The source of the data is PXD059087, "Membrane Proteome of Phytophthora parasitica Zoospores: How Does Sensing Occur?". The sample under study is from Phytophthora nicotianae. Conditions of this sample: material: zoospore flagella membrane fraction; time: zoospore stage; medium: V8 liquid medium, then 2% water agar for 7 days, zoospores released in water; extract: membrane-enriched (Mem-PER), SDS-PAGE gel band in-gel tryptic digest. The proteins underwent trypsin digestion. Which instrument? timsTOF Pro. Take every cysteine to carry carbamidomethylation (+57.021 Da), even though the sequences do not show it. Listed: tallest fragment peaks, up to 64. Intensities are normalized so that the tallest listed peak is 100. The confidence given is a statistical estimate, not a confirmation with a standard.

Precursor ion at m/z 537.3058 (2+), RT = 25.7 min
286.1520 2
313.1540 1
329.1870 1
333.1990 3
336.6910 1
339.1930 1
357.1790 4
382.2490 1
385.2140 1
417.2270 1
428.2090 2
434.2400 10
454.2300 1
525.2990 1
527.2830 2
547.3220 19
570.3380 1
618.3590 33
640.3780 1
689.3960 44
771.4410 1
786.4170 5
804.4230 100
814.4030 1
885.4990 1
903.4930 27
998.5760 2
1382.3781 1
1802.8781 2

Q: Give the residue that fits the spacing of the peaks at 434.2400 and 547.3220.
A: The two peaks differ by 113.0820; this matches leucine or isoleucine (L/I), residue mass 113.0841.

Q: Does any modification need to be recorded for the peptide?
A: No, none.

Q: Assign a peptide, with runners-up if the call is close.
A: GLVDAALTASR
Posterior probability: 0.99

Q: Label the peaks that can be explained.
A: [(434.2400, "y4"), (547.3220, "y5"), (618.3590, "y6"), (689.3960, "y7"), (804.4230, "y8"), (903.4930, "y9"), (385.2140, "b4"), (527.2830, "b6"), (336.6910, "y7-17^2"), (786.4170, "y8-18"), (998.5760, "y10-18"), (357.1790, "internal-VDAA")]

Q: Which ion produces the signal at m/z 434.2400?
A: m/z 434.2400 = y4; the last 4 residues (TASR), charge 1+.

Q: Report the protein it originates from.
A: protein disulfide-isomerase (L916_11060, W2IUG1), residues 123 to 133; the same sequence is also encoded elsewhere (other genes: 1).

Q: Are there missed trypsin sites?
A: It has none.